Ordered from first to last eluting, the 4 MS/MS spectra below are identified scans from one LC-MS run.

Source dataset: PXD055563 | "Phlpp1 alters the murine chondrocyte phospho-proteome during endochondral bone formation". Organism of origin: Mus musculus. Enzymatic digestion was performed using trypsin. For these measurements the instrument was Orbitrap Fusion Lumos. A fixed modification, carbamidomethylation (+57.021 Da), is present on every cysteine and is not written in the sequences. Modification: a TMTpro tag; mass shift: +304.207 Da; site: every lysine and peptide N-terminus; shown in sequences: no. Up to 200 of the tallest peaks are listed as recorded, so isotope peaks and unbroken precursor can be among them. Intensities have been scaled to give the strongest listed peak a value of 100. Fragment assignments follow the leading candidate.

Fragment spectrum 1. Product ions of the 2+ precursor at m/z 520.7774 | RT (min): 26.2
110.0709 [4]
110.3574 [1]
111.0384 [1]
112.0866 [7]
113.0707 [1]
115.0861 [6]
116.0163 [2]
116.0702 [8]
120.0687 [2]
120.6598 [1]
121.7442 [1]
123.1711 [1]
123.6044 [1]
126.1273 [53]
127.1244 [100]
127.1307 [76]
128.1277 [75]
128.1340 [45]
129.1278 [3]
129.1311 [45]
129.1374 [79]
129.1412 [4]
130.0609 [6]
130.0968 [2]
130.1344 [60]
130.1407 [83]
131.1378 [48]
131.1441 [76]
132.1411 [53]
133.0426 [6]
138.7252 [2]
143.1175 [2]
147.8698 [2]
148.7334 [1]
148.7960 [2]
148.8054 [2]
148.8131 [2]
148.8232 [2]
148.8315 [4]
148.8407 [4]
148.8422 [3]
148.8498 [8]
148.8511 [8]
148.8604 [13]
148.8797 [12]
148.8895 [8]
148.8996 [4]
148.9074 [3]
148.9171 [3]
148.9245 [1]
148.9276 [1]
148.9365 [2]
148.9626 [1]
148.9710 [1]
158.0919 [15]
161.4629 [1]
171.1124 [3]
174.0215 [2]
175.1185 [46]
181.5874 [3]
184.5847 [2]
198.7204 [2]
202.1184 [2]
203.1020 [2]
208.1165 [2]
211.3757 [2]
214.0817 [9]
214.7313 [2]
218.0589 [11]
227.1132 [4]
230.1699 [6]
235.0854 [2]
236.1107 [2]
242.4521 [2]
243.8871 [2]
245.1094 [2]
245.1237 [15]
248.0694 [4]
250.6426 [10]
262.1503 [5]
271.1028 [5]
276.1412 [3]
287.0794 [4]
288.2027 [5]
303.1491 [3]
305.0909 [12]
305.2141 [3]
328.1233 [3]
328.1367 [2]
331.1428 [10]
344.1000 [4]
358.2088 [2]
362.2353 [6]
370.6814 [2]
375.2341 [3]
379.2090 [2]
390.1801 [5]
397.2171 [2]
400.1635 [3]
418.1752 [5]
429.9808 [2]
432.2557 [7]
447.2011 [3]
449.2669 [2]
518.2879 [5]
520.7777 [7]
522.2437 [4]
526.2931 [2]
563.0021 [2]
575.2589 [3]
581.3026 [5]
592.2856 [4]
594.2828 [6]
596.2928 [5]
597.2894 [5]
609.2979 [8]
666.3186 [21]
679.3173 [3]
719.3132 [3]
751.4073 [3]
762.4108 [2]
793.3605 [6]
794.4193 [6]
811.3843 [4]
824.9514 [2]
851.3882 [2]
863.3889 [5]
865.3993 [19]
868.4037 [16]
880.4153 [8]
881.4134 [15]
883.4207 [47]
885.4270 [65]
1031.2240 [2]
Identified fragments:
175.1185,y1
262.1503,y2
375.2341,y3
432.2557,y4
592.2856,y5
679.3173,y6
362.2353,b1
449.2669,b2
609.2979,b3
666.3186,b4
158.0919,y1-NH3
245.1237,y2-NH3
358.2088,y3-NH3
208.1165,y4-NH3++
575.2589,y5-NH3
581.3026,a3
520.7777,prec++
287.0794,int SCG-H2O
305.0909,int SCG
331.1428,int CGL
418.1752,int SCGL
112.0866,imm R-NH3
133.0426,imm C(cam)
305.2141,intact tag
126.1273,reporter ion
127.1244,reporter ion
127.1307,reporter ion
128.1277,reporter ion
128.1340,reporter ion
129.1278,reporter ion
129.1311,reporter ion
129.1374,reporter ion
129.1412,reporter ion
130.1344,reporter ion
130.1407,reporter ion
131.1378,reporter ion
131.1441,reporter ion
132.1411,reporter ion
Candidate: GSCGLSR, confident

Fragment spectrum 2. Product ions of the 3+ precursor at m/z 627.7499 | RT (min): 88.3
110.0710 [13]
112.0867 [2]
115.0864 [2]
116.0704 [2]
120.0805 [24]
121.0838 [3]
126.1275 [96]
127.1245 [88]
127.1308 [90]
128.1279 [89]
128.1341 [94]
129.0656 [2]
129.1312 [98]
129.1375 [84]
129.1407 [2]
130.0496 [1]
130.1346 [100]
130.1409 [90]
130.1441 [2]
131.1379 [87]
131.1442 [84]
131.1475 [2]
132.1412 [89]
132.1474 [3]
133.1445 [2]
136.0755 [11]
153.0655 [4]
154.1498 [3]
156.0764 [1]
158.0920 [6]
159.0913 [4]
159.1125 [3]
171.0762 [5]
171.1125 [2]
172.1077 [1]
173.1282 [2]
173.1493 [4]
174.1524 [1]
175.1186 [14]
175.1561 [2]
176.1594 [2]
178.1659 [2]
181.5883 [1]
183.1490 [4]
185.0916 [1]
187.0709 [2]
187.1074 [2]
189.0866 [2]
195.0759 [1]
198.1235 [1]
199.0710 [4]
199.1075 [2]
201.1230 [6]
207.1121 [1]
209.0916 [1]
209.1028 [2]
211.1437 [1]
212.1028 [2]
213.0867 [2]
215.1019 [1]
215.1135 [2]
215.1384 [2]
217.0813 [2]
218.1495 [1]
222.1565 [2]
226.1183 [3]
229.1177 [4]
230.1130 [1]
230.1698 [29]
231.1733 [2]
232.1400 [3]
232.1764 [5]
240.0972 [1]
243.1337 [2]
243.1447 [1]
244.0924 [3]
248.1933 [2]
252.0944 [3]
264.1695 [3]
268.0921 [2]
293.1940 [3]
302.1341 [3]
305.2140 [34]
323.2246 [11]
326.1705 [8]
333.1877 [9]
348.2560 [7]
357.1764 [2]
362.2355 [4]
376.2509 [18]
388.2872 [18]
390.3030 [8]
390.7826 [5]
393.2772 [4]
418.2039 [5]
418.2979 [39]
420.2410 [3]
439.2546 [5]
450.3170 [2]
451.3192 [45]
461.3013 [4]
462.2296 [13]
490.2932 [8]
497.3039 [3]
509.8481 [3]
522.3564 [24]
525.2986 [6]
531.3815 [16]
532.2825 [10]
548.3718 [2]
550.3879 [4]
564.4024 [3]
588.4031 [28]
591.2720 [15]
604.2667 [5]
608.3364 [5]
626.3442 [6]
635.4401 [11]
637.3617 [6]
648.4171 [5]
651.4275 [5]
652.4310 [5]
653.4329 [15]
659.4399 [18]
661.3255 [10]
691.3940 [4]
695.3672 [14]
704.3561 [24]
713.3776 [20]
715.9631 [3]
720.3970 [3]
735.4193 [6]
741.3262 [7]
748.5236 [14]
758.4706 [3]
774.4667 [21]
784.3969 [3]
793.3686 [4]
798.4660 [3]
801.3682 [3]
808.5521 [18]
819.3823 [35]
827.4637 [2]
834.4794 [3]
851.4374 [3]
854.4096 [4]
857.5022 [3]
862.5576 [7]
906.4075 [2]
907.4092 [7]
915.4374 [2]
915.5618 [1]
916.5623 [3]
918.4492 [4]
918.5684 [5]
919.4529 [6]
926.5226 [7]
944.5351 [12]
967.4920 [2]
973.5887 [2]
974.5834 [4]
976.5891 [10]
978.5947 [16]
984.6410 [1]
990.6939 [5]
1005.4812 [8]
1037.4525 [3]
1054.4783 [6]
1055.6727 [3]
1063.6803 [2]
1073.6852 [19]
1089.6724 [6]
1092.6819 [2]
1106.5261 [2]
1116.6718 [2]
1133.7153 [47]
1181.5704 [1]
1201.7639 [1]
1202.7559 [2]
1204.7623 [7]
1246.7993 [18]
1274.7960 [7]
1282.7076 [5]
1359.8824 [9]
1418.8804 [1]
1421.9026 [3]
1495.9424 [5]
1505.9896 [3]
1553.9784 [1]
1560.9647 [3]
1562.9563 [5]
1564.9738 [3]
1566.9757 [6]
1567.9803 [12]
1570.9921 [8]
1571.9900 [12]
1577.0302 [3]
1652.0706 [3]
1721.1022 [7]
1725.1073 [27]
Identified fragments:
451.3192,y1
522.3564,y2
635.4401,y3
748.5236,y4
1073.6852,y7
1505.9896,y8
376.2509,b1
808.5521,b2
509.8481,b4++
1133.7153,b5
1246.7993,b6
1359.8824,b7
715.9631,b8++
1055.6727,y7-H2O
348.2560,a1
326.1705,int PID
439.2546,int PIDL
758.4706,int KPID
305.2140,intact tag
126.1275,reporter ion
127.1245,reporter ion
127.1308,reporter ion
128.1279,reporter ion
128.1341,reporter ion
129.1312,reporter ion
129.1375,reporter ion
129.1407,reporter ion
130.1346,reporter ion
130.1409,reporter ion
130.1441,reporter ion
131.1379,reporter ion
131.1442,reporter ion
131.1475,reporter ion
132.1412,reporter ion
132.1474,reporter ion
133.1445,reporter ion
Candidate: AKPIDLLAK, confident
Probable second peptide in the scan: ILGADTSVDLEETGR, charge 3, m/z 627.34; its peaks: y1 175.1186, y2 232.1400, y3 333.1877, y4 462.2296, b2 531.3815, b3 588.4031, y5 591.2720, b4 659.4399, y6 704.3561, b5 774.4667, y7 819.3823, y8 918.4492, y9 1005.4812, y10 1106.5261

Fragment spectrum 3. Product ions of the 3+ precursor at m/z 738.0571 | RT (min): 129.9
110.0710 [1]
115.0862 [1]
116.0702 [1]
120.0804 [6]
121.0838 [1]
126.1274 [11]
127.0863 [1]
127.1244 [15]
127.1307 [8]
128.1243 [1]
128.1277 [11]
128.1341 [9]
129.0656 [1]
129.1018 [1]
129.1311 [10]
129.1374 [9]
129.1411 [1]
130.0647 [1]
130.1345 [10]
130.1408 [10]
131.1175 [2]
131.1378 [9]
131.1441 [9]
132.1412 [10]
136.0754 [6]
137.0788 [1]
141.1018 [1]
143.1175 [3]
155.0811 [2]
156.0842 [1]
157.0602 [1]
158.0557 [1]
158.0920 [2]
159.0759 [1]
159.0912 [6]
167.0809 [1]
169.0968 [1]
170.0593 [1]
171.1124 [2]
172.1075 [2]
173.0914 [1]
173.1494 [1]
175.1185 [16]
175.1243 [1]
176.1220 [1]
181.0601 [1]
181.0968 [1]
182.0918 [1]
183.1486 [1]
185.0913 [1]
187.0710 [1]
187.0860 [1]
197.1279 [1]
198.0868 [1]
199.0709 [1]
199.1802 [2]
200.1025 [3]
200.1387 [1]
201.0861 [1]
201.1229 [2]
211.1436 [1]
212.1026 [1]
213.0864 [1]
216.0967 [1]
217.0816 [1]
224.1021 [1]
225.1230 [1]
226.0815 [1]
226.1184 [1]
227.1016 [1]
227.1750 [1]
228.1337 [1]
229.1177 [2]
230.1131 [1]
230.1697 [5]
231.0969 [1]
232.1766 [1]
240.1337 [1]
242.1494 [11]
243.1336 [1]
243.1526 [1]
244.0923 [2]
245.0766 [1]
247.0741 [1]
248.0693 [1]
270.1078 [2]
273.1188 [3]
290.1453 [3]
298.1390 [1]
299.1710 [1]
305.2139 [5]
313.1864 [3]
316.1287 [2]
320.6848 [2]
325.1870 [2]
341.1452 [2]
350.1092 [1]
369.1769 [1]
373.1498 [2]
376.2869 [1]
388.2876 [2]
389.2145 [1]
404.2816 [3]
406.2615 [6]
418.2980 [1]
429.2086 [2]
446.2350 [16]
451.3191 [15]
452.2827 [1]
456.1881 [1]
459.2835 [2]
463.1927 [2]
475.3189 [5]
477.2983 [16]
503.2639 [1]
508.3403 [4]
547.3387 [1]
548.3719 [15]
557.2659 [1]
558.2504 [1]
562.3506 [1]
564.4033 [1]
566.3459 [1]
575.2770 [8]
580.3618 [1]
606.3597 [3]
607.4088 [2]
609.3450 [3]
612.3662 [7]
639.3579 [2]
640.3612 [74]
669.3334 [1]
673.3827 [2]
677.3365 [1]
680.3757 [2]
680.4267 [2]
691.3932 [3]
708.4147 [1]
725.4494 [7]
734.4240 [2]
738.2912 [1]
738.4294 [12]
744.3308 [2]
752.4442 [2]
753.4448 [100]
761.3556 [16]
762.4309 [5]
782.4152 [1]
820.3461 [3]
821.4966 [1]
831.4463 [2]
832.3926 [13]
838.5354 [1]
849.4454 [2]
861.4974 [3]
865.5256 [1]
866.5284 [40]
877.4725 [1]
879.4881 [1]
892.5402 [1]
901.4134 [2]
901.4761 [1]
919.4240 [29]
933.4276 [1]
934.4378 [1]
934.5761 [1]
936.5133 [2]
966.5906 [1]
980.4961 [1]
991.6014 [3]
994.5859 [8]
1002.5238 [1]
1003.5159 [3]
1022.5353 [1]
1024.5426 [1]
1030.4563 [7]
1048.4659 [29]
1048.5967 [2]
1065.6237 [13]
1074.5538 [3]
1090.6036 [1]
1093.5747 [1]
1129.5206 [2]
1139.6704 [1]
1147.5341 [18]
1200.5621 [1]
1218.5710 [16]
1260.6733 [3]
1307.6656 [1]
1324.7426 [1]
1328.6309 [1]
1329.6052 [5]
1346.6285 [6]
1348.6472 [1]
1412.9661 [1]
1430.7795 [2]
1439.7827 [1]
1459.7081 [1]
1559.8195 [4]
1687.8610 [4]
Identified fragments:
175.1185,y1
290.1453,y2
389.2145,y3
446.2350,y4
575.2770,y5
761.3556,y6
832.3926,y7
919.4240,y8
1048.4659,y9
1147.5341,y10
1218.5710,y11
1346.6285,y12
1459.7081,y13
406.2615,b1
477.2983,b2
640.3612,b3
753.4448,b4
866.5284,b5
994.5859,b6
1065.6237,b7
158.0920,y1-NH3
273.1188,y2-NH3
429.2086,y4-NH3
557.2659,y5-H2O
558.2504,y5-NH3
744.3308,y6-NH3
901.4134,y8-H2O
1030.4563,y9-H2O
1129.5206,y10-H2O
1200.5621,y11-H2O
1328.6309,y12-H2O
1329.6052,y12-NH3
459.2835,b2-H2O
1048.5967,b7-NH3
612.3662,a3
725.4494,a4
838.5354,a5
966.5906,a6
143.1175,int AV-CO
159.0759,int SA
171.1124,int AV
172.1075,int QA-CO
187.0710,int EG
199.0709,int ES-H2O
199.1802,int IL-CO
200.1025,int QA
201.1229,int VE-CO
217.0816,int ES
227.1750,int IL
229.1177,int VE
242.1494,int LQ
299.1710,int QAV
313.1864,int LQA
316.1287,int WE
373.1498,int WEG
136.0754,imm Y
159.0912,imm W
305.2139,intact tag
126.1274,reporter ion
127.1244,reporter ion
127.1307,reporter ion
128.1243,reporter ion
128.1277,reporter ion
128.1341,reporter ion
129.1311,reporter ion
129.1374,reporter ion
129.1411,reporter ion
130.1345,reporter ion
130.1408,reporter ion
131.1378,reporter ion
131.1441,reporter ion
132.1412,reporter ion
137.0788,imm Y iso1
176.1220,y1 iso1
243.1526,int LQ iso1
Candidate: TAYILQAVESAWEGVDR, confident

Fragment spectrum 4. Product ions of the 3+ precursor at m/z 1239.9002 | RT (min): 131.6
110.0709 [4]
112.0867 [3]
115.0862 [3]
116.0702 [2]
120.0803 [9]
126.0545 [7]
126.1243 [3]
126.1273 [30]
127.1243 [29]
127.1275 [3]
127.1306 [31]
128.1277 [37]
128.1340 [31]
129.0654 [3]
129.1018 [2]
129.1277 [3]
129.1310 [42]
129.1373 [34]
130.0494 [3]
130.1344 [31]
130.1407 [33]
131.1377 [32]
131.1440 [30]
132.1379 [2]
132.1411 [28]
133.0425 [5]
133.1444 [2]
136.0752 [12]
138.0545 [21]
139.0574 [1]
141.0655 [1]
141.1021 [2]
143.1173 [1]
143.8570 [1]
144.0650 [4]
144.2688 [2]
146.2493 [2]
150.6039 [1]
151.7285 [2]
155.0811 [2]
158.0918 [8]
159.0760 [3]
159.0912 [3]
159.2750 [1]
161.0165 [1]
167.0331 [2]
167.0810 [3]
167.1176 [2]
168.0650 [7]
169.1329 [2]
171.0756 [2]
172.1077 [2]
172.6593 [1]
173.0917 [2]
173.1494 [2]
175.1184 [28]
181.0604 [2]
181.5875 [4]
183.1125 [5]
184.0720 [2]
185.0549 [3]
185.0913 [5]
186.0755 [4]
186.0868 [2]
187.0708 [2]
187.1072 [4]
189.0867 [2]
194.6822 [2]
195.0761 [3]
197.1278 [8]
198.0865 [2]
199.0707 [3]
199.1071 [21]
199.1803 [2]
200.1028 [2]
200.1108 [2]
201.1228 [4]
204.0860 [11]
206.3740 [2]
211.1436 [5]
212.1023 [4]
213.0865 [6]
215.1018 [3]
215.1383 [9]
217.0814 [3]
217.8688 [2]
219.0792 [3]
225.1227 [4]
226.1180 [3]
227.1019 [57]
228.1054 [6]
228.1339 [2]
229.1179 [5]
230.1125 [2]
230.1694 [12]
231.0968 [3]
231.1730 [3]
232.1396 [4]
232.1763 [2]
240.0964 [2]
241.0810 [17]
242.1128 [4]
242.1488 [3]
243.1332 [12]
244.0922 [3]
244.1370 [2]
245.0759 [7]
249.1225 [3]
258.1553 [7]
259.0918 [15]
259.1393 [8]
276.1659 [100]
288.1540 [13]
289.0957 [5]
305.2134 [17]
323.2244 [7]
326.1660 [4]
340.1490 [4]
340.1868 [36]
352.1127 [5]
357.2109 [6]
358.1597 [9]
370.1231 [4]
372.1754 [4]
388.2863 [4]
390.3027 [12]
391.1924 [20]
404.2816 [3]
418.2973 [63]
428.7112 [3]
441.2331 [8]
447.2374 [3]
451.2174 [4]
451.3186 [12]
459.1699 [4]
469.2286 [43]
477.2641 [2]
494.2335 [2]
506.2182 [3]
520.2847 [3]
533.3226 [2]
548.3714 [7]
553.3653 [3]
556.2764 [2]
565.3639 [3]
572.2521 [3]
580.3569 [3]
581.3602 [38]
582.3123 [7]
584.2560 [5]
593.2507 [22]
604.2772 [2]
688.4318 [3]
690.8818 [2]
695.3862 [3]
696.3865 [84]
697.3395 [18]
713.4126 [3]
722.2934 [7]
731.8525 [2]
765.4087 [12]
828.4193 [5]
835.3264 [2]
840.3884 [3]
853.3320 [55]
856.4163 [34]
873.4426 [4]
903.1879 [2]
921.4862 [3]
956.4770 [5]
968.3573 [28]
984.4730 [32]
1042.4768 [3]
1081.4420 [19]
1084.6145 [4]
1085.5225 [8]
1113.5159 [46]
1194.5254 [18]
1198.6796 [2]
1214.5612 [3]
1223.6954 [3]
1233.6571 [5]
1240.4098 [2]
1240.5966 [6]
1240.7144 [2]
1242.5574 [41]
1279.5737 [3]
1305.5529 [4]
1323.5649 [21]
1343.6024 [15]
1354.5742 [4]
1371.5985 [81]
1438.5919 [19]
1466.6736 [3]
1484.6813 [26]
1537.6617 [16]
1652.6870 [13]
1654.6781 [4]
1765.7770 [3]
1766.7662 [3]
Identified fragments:
175.1184,y1
276.1659,y2
391.1924,y3
506.2182,y4
593.2507,y5
722.2934,y6
853.3320,y7
968.3573,y8
1081.4420,y9
1194.5254,y10
1323.5649,y11
1438.5919,y12
1537.6617,y13
1652.6870,y14
1765.7770,y15
418.2973,b1
581.3602,b2
696.3865,b3
856.4163,b4
984.4730,b5
1113.5159,b6
1242.5574,b7
1371.5985,b8
1484.6813,b9
158.0918,y1-NH3
258.1553,y2-H2O
259.1393,y2-NH3
835.3264,y7-H2O
1305.5529,y11-H2O
1354.5742,b8-NH3
1466.6736,b9-H2O
390.3027,a1
553.3653,a2
828.4193,a4
956.4770,a5
1085.5225,a6
1214.5612,a7
1343.6024,a8
187.1072,int DV-CO
189.0867,int ES-CO
199.0707,int ES-H2O
199.1071,int PE-CO
201.1228,int ID-CO
211.1436,int IP
215.1018,int DV
215.1383,int EI-CO
217.0814,int ES
225.1227,int EI-H2O
227.1019,int PE
229.1179,int ID
231.0968,int EE-CO
241.0810,int EE-H2O
243.1332,int EI
245.0759,int DE
259.0918,int EE
289.0957,int CQ
340.1490,int EID-H2O
340.1868,int EIP
358.1597,int EID
372.1754,int EEI
459.1699,int DVDE
469.2286,int EEIP
582.3123,int PELEI
697.3395,int PELEID
112.0867,imm R-NH3
133.0425,imm C(cam)
136.0752,imm Y
305.2134,intact tag
126.1243,reporter ion
126.1273,reporter ion
127.1243,reporter ion
127.1275,reporter ion
127.1306,reporter ion
128.1277,reporter ion
128.1340,reporter ion
129.1277,reporter ion
129.1310,reporter ion
129.1373,reporter ion
130.1344,reporter ion
130.1407,reporter ion
131.1377,reporter ion
131.1440,reporter ion
132.1379,reporter ion
132.1411,reporter ion
133.1444,reporter ion
200.1108,int PE-CO iso1
228.1054,int PE iso1
244.1370,int EI iso1
1766.7662,y15 iso1
Candidate: LYDCQEEEIPELEIDVDELLDMESDDTR, confident